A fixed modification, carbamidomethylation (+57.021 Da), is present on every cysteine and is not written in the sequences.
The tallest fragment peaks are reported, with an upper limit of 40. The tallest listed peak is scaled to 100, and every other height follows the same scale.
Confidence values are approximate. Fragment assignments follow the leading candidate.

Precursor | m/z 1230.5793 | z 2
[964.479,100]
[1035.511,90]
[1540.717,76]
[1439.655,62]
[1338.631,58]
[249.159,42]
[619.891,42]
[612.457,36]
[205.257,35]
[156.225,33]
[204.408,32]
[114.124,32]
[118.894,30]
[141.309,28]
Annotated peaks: 964.479 = y8; 1035.511 = y9 +A; 1338.631 = y12 +STD; 1439.655 = y13 +T; 1540.717 = y14 +T; 249.159 = a2
Best hit: IYTDPTTGATTSTDAPSTNYLNR
Assignment confidence: about even
Other possibilities: none close

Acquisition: Enzyme: trypsin. Note that the data were acquired on Q Exactive with HCD fragmentation.